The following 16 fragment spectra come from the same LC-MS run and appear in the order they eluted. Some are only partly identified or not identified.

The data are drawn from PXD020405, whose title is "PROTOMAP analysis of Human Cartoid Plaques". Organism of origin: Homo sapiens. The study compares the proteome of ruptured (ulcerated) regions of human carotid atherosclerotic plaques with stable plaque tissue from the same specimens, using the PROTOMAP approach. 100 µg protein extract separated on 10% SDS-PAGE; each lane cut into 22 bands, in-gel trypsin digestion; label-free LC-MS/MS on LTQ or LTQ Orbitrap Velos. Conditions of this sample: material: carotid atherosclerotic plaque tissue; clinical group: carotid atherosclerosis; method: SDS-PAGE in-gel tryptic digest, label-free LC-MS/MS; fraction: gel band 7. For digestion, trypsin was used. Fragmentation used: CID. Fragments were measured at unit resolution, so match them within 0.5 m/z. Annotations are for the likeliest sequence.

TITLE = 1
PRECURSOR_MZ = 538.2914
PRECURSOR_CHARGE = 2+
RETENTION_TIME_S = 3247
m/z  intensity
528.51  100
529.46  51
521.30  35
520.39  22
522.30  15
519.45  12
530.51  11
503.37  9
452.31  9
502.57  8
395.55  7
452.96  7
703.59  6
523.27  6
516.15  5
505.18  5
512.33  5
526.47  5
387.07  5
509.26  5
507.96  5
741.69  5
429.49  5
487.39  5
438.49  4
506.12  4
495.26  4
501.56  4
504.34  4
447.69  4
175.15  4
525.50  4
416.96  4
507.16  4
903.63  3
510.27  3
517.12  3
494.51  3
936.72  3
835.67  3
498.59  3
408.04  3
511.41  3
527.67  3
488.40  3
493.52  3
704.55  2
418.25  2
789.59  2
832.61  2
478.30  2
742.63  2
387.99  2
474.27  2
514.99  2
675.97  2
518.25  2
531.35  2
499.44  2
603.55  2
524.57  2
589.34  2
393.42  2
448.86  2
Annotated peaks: 175.15 y1 +R, 487.39 y4 +LAK, 903.63 y8, 452.31 y8^2, 474.27 b5, 589.34 b6 +D
Possible sequences:
  ATAETDLAKR | 80%
  none of these | 20%
Precursor neutral mass: 1074.568 Da

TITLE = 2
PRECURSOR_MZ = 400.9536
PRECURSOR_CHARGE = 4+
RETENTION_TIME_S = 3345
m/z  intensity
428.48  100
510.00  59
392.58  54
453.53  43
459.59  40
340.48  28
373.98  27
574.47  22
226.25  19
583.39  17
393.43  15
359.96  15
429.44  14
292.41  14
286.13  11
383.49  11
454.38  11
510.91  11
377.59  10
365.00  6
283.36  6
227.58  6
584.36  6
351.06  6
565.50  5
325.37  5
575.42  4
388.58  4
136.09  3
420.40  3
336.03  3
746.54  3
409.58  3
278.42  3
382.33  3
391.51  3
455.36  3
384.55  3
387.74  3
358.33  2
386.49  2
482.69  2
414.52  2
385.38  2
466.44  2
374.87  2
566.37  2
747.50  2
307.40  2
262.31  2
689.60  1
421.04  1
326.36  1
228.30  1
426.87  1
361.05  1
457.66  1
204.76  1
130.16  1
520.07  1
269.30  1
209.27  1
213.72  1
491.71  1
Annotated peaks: 392.58 y6^2, 428.48 y7^2 +A, 286.13 y7^3, 510.00 y8^2 +Y, 340.48 y8^3, 574.47 y9^2 +E, 383.49 y9^3, 459.59 y11^3 +VE, 226.25 b2 +KP, 325.37 b3 +V, 583.39 b5 +EE, 292.41 b5^2, 746.54 b6 +Y, 373.98 b6^2, 409.58 b7^2 +A, 136.09 Imm-Y, 584.36 b5+i, 747.50 b6+i
Possible sequences:
  KPVEEYANC(cam)HLAR(me) | 75%
  none of these | 25%
Precursor neutral mass: 1599.785 Da

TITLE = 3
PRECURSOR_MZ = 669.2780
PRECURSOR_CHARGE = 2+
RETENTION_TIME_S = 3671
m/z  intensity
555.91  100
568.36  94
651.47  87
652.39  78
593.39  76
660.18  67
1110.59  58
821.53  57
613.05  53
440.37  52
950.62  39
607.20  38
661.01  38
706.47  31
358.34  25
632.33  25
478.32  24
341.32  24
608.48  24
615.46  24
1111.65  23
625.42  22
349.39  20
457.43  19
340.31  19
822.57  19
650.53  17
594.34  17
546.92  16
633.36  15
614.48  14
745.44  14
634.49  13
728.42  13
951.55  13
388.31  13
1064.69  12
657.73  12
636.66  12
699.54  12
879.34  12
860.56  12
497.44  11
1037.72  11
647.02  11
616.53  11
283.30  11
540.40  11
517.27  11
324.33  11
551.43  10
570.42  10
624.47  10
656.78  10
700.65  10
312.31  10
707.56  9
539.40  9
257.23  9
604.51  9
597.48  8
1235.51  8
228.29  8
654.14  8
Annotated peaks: 349.39 y2 +C(pam)R, 478.32 y3 +E, 593.39 y4 +D, 706.47 y5 +I, 821.53 y6 +D, 950.62 y7 +E, 1110.59 y8 +C(cam), 555.91 y8^2, 613.05 y9^2 +N, 228.29 b2 +LN, 388.31 b3 +C(cam), 517.27 b4 +E, 632.33 b5 +D, 745.44 b6 +I, 860.56 b7 +D, 728.42 b6-17, 660.18 parent-18^2, 594.34 y4+i, 707.56 y5+i, 822.57 y6+i, 951.55 y7+i, 1111.65 y8+i
Possible sequences:
  LNC(cam)EDIDEC(pam)R | 75%
  none of these | 25%
Precursor neutral mass: 1336.541 Da

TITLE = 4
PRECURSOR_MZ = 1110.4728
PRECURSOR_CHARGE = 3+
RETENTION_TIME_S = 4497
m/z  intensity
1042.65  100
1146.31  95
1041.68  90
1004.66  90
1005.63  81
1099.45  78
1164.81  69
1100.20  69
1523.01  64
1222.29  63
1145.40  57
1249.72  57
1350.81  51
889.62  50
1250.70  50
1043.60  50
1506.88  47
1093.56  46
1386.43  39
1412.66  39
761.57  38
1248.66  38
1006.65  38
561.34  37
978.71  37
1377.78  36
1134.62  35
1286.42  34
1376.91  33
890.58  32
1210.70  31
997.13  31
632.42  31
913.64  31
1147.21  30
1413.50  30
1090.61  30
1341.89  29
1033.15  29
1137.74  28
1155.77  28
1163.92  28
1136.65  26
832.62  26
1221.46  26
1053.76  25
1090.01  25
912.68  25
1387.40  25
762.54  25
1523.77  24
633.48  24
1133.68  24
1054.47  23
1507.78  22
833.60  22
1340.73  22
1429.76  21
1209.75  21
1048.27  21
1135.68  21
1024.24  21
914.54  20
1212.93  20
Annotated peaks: 561.34 y5, 632.42 y6 +A, 761.57 y7 +E, 832.62 y8 +A, 889.62 y9 +G, 1004.66 y10 +N(deam), 1133.68 y11 +E, 1248.66 y12 +D, 1145.40 y21^2, 912.68 b9, 1209.75 b12 +EPA, 1099.45 b20^2, 1163.92 b21^2 +E, 1221.46 b22^2 +N(deam), 1249.72 b23^2 +G, 1090.01 b20-18^2, 1340.73 b25-18^2, 1041.68 b19^2 or b10, 890.58 y9+i
Possible sequences:
  TAM(ox)STPHVAEPAENEQDEQDEN(deam)GAEASADLR | 85%
  none of these | 15%
Intensity explained: 32%
Cleavages seen: 11 of 30
Precursor neutral mass: 3328.397 Da

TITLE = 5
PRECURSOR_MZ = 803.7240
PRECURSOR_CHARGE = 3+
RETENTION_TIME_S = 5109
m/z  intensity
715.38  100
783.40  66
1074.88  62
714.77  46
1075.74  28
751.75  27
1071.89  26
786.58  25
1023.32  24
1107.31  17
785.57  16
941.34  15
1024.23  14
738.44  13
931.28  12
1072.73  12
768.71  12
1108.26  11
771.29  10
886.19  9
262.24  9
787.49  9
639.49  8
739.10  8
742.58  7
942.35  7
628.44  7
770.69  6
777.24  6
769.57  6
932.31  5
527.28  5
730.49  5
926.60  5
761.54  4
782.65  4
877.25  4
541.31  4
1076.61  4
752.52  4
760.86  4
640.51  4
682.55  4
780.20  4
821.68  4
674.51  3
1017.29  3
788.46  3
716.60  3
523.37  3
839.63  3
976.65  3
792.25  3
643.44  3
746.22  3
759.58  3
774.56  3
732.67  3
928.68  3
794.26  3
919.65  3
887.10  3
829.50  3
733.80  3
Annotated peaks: 262.24 y2 +SR, 643.44 y5 +HED, 730.49 y6 +S, 829.50 y7 +V, 931.28 y16^2, 1023.32 y18^2 +PS, 1071.89 y19^2 +P, 714.77 y19^3, 1107.31 y20^2 +A, 738.44 y20^3, 774.56 b8, 1074.88 b20^2, 628.44 b7-18
Possible sequences:
  VPAPPSPQPATYTC(pam)VVSHEDSR | 65%
  none of these | 35%
Precursor neutral mass: 2408.150 Da

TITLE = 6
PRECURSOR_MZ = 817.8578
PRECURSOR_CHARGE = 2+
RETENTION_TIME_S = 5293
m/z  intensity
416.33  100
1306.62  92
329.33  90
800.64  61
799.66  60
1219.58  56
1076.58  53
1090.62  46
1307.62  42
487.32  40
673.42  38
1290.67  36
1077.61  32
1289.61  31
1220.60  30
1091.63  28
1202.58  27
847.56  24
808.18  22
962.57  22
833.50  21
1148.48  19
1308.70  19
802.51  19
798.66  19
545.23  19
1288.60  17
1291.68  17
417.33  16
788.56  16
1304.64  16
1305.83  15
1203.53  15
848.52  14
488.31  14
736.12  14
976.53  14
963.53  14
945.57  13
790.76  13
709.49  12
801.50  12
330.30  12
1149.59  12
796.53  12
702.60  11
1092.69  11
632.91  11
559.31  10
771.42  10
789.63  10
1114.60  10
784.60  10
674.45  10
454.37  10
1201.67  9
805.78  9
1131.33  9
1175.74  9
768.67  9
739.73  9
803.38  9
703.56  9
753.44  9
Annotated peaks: 329.33 y3 +PGR, 416.33 y4 +S, 487.32 y5 +A, 833.50 y7 +C(cam)W, 962.57 y8 +E, 1076.58 y9 +N, 1175.74 y10 +V, 1290.67 y11 +D, 702.60 y12^2 +I, 559.31 b5, 802.51 b7 +NE, 1148.48 b9 +C(cam)W, 1219.58 b10 +A, 1306.62 b11 +S, 1201.67 b10-18, 1202.58 b10-17, 1288.60 b11-18, 1289.61 b11-17, 673.42 y6 or b6, 488.31 y5+i, 803.38 b7+i, 963.53 y8+i, 1077.61 y9+i, 1149.59 b9+i, 1203.53 b10-17+i, 1220.60 b10+i, 1291.68 y11+i, 1307.62 b11+i
Possible sequences:
  GC(pam)IDVNEC(cam)WASPGR | 70%
  none of these | 30%
Precursor neutral mass: 1633.701 Da

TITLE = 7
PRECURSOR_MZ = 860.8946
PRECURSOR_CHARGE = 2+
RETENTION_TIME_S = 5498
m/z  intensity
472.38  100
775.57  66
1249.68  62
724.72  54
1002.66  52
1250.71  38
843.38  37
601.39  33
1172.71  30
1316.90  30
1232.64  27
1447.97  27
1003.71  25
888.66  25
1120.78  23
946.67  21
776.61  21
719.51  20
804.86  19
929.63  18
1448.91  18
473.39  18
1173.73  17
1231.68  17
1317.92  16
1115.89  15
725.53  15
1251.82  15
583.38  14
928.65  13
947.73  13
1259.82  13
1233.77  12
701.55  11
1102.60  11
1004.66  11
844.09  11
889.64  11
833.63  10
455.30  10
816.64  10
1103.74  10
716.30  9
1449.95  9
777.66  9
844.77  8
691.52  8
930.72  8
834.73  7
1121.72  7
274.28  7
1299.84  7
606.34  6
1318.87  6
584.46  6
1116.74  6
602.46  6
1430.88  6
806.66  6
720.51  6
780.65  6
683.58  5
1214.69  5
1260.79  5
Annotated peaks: 472.38 y4, 601.39 y5 +E, 775.57 y6 +C(pam), 888.66 y7 +L, 1002.66 y8 +N, 1115.89 y9 +L, 1172.71 y10 +G, 1259.82 y11 +S, 1316.90 y12 +G, 1447.97 y13 +M, 724.72 y13^2, 274.28 b2 +LC(cam), 606.34 b6, 719.51 b7 +L, 833.63 b8 +N, 946.67 b9 +L, 1120.78 b10 +C(pam), 1249.68 b11 +E, 583.38 y5-18, 1299.84 y12-17, 1430.88 y13-17, 701.55 b7-18, 816.64 b8-17, 928.65 b9-18, 929.63 b9-17, 1102.60 b10-18, 1231.68 b11-18, 1232.64 b11-17, 691.52 a7, 473.39 y4+i, 602.46 y5+i, 720.51 b7+i, 776.61 y6+i, 889.64 y7+i, 930.72 b9-17+i, 947.73 b9+i, 1003.71 y8+i, 1116.74 y9+i, 1121.72 b10+i, 1173.73 y10+i, 1233.77 b11-17+i, 1250.71 b11+i, 1260.79 y11+i, 1317.92 y12+i, 1448.91 y13+i
Possible sequences:
  LC(cam)MGSGLNLC(pam)EPNNK | 90%
Intensity explained: 82%
Cleavages seen: 10 of 14
Precursor neutral mass: 1719.775 Da

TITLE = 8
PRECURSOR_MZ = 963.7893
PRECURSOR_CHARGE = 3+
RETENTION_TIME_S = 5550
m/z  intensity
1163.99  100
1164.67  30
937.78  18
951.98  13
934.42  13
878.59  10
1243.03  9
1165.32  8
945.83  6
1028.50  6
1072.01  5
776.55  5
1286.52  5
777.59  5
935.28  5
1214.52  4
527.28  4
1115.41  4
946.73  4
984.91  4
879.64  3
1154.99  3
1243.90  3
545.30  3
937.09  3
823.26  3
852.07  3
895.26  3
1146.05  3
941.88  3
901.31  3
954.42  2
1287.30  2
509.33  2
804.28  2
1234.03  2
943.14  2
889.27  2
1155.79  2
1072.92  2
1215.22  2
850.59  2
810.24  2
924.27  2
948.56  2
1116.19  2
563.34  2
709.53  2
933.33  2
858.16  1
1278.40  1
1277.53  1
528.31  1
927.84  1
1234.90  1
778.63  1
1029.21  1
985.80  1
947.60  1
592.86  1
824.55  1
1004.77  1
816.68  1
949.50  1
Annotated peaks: 934.42 y16^2, 984.91 y17^2 +T, 1028.50 y18^2 +S, 1072.01 y19^2 +S, 1243.03 y23^2, 1286.52 y24^2 +S, 545.30 b6-18, 1163.99 y21^2 or b23^2
Possible sequences:
  TSESGTPSSSTPQEN(deam)TISGYSLLTC(cam)KR | 55%
  TSESGTPSSSTPQ(deam)ENTISGYSLLTC(cam)KR | 25%
  none of these | 20%
These differ only in where the modification sits.
Precursor neutral mass: 2888.346 Da

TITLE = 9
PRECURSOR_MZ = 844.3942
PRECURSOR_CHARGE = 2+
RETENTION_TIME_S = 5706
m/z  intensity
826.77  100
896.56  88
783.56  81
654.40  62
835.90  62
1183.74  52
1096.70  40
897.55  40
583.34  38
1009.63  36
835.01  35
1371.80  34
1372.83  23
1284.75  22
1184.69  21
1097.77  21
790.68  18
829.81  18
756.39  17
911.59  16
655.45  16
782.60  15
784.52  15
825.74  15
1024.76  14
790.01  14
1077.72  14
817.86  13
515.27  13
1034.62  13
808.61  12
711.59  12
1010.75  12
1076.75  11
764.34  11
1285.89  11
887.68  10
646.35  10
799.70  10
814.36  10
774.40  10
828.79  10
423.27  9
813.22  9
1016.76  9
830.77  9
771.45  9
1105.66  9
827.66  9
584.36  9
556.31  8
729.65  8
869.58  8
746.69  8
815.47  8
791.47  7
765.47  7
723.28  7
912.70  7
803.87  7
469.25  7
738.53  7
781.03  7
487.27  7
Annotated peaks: 423.27 y3 +TFR, 583.34 y4 +C(cam), 654.40 y5 +A, 783.56 y6 +E, 896.56 y7 +L, 1009.63 y8 +L, 1096.70 y9 +S, 1183.74 y10 +S, 1284.75 y11 +T, 1371.80 y12 +S, 1034.62 b9, 1105.66 b10 +A, 487.27 b4-18, 774.40 b7-18, 835.01 parent-18^2, 584.36 y4+i, 655.45 y5+i, 784.52 y6+i, 897.55 y7+i, 1010.75 y8+i, 1097.77 y9+i, 1184.69 y10+i, 1285.89 y11+i, 1372.83 y12+i
Possible sequences:
  (fo)-KC(cam)STSSLLEAC(cam)TFR | 70%
  K(fo)C(cam)STSSLLEAC(cam)TFR | 20%
  none of these | 10%
These differ only in where the modification sits.
Precursor neutral mass: 1686.774 Da

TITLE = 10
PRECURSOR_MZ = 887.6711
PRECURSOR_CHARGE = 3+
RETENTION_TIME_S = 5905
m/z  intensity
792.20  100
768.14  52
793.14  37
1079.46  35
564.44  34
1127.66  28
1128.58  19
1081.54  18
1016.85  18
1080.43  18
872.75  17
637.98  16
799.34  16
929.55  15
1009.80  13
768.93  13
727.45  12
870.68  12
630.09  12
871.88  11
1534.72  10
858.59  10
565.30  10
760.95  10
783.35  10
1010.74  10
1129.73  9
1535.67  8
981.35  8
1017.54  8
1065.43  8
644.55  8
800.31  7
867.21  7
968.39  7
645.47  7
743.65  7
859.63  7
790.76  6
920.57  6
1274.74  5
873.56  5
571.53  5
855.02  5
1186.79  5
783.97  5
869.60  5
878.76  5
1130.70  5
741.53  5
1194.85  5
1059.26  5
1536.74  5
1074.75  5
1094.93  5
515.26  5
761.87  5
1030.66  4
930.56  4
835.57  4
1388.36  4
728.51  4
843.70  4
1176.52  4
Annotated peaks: 564.44 y4, 727.45 y5 +Y, 929.55 y7 +AM, 1030.66 y8 +T, 1127.66 y9 +P, 1274.74 y10 +F, 637.98 y10^2, 743.65 y12^2 +PN, 792.20 y13^2 +P, 1016.85 y16^2 +C(pam)DC(cam), 1079.46 b8, 1176.52 b9 +P, 1534.72 b12 +PNF, 768.14 b12^2, 867.21 b14^2 +PT, 920.57 y15-18^2, 565.30 y4+i, 728.51 y5+i, 930.56 y7+i, 1080.43 b8+i, 1128.58 y9+i, 1535.67 b12+i
Possible sequences:
  DC(cam)PQEC(pam)DC(cam)PPNFPTAMYC(cam)DNR | 70%
  none of these | 30%
Precursor neutral mass: 2659.991 Da

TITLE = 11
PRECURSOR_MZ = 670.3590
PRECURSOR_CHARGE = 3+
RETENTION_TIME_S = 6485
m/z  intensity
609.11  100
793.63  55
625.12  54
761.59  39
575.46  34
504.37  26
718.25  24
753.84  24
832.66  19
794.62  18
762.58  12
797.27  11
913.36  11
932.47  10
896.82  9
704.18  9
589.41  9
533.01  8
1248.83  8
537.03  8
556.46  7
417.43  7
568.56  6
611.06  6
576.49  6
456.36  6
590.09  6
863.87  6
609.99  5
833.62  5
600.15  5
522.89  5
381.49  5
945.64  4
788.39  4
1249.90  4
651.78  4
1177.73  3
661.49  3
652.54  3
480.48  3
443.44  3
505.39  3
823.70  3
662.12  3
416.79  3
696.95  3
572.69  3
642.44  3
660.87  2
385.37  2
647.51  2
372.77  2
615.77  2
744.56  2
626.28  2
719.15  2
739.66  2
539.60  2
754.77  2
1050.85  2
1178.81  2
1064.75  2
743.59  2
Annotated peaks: 417.43 y4, 504.37 y5 +S, 575.46 y6 +A, 761.59 y7 +W, 945.64 y9 +LA, 609.11 y11^2 +PC(pam), 913.36 y17^2, 385.37 b4, 793.63 b8, 1064.75 b10 +PC(pam), 533.01 b10^2, 1177.73 b11 +L, 589.41 b11^2, 1248.83 b12 +A, 625.12 b12^2, 718.25 b13^2 +W, 753.84 b14^2 +A, 797.27 b15^2 +S, 896.82 b17^2 +AQ, 932.47 b18^2 +A, 832.66 y8 or b16^2, 505.39 y5+i, 576.49 y6+i, 794.62 b8+i, 1178.81 b11+i, 1249.90 b12+i
Possible sequences:
  LAVTTHGLPC(pam)LAWASAQAK | 75%
  none of these | 25%
Precursor neutral mass: 2008.055 Da

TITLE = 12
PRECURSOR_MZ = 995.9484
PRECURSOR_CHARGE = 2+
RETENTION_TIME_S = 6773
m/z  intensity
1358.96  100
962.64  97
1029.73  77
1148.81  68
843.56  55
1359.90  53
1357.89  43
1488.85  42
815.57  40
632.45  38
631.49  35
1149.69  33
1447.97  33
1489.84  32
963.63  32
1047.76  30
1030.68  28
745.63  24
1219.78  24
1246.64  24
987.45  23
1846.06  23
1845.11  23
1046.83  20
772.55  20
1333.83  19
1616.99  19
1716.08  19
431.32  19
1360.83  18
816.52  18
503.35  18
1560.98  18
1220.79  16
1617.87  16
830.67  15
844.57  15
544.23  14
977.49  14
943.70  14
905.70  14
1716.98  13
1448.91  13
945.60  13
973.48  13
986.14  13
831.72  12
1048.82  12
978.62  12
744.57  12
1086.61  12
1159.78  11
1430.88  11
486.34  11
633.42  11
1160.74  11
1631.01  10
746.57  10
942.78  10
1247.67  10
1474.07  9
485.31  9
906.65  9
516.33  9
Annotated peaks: 503.35 y4, 632.45 y5 +E, 745.63 y6 +L, 905.70 y7 +C(cam), 962.64 y8 +G, 1148.81 y9 +W, 1219.78 y10 +A, 1333.83 y11 +N, 1447.97 y12 +N, 1560.98 y13 +I, 431.32 b4, 544.23 b5 +I, 772.55 b7 +NN, 843.56 b8 +A, 1029.73 b9 +W, 1086.61 b10 +G, 1246.64 b11 +C(cam), 1488.85 b13 +LE, 1616.99 b14 +Q, 1716.08 b15 +V, 1845.11 b16 +E, 945.60 y8-17, 1430.88 y12-17, 516.33 a5, 744.57 a7, 987.45 parent-18^2, 633.42 y5+i, 746.57 y6+i, 844.57 b8+i, 906.65 y7+i, 963.63 y8+i, 1030.68 b9+i, 1149.69 y9+i, 1220.79 y10+i, 1247.67 b11+i, 1448.91 y12+i, 1489.84 b13+i, 1617.87 b14+i, 1716.98 b15+i, 1846.06 b16+i
Possible sequences:
  M(ox)VSD(-h2o)INNAWGC(cam)LEQVEK | 50%
  M(ox)VS(-h2o)DINNAWGC(cam)LEQVEK | 40%
These differ only in where the modification sits.
Precursor neutral mass: 1989.882 Da

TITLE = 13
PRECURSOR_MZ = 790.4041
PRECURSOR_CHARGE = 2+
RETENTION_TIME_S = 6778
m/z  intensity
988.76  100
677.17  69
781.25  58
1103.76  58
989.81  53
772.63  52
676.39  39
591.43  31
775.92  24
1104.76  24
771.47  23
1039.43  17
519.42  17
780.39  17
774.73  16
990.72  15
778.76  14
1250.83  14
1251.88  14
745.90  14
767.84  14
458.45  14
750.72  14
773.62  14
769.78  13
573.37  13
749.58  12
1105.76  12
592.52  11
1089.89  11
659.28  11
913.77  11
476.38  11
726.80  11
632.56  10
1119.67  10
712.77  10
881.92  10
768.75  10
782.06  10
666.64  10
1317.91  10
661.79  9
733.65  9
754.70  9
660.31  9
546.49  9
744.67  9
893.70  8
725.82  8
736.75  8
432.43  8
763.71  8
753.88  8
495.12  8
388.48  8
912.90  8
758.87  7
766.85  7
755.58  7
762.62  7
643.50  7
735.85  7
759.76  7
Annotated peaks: 432.43 y4, 519.42 y5 +S, 632.56 y6 +L, 988.76 y9 +PVC(cam), 495.12 y9^2, 1103.76 y10 +D, 1250.83 y11 +F, 676.39 y12^2 +T, 754.70 y14^2 +GV, 476.38 b5, 591.43 b6 +D, 1317.91 b13, 458.45 b5-18, 573.37 b6-18, 781.25 parent-18^2, 592.52 b6+i, 989.81 y9+i, 1104.76 y10+i, 1251.88 y11+i
Possible sequences:
  AGVTFDPVC(cam)LSGISR as its M+1 isotope | 99%
Intensity explained: 46%
Cleavages seen: 9 of 14
Precursor neutral mass: 1578.794 Da (M+1 peak)

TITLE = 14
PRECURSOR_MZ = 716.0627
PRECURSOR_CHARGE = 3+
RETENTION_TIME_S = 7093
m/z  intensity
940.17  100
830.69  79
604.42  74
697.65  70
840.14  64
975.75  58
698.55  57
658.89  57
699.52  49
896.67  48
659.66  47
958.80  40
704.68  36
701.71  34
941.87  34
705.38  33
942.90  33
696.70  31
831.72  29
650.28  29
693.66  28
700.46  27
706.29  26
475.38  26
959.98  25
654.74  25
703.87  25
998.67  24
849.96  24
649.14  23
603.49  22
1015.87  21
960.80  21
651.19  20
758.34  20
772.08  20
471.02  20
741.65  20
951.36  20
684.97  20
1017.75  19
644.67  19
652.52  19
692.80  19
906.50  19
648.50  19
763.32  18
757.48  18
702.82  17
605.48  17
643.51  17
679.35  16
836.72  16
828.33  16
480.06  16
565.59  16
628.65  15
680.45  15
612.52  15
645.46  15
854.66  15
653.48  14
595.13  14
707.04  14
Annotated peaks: 475.38 y5, 604.42 y6 +E, 830.69 y8 +IL, 958.80 y9 +Q, 565.59 y11^2 +NG, 612.52 b6, 741.65 b7 +E, 854.66 b8 +L, 1017.75 b9 +Y, 595.13 b11^2 +NG, 658.89 b12^2 +Q, 772.08 b14^2 +IL, 836.72 b15^2 or b8-18, 605.48 y6+i, 831.72 y8+i, 959.98 y9+i
Possible sequences:
  VKVGLN(deam)ELYNGQILETIGGK | 75%
  VKVGLNELYN(deam)GQILETIGGK | 15%
These differ only in where the modification sits.
Precursor neutral mass: 2145.166 Da

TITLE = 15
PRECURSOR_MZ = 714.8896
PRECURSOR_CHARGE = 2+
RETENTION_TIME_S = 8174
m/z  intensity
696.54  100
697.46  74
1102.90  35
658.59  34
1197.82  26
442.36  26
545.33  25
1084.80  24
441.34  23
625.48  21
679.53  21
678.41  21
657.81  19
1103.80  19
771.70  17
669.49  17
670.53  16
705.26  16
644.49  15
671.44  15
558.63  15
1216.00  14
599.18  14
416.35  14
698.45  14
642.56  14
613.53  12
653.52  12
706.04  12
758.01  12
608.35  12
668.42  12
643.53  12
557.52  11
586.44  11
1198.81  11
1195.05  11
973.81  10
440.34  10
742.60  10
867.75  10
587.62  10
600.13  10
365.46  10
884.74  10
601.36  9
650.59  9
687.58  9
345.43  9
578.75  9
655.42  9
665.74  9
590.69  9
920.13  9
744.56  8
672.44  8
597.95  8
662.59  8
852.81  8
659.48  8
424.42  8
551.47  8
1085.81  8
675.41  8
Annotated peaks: 345.43 y3 +LGR, 416.35 y4 +A, 545.33 y5 +E, 973.81 y9, 1102.90 y10 +T(fo), 1216.00 y11 +I, 884.74 b9, 1084.80 b11 +EA, 1197.82 b12 +L, 658.59 y6 or b7, 771.70 y7 or b8, 1103.80 y10+i, 1198.81 b12+i
Possible sequences:
  AAAIT(fo)SDILEALGR | 55%
  AAAITS(fo)DILEALGR | 30%
  none of these | 15%
These differ only in where the modification sits.
Precursor neutral mass: 1427.765 Da

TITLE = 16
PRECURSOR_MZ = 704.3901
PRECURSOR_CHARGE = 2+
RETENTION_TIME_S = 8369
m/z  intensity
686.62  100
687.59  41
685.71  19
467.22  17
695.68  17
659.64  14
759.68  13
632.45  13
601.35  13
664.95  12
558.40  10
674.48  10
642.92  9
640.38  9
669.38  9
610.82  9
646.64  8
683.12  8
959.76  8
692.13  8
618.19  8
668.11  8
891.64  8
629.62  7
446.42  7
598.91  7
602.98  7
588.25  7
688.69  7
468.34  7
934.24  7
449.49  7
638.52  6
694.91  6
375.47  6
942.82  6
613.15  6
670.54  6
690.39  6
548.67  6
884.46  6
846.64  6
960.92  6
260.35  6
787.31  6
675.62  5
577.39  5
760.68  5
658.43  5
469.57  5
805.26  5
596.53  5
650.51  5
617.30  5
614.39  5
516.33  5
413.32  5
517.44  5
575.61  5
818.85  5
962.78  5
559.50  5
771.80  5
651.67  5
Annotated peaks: 260.35 y2 +LK, 375.47 y3 +D, 446.42 y4 +A, 517.44 y5 +A, 646.64 y6 +E, 759.68 y7 +L, 959.76 y9 +SL, 610.82 y11^2 +FL, 449.49 b4, 891.64 b8, 962.78 b9 +A, 695.68 parent-18^2, 760.68 y7+i, 960.92 y9+i
Possible sequences:
  STFLSLLEAADLK | 99%
Intensity explained: 18%
Cleavages seen: 8 of 12
Precursor neutral mass: 1406.766 Da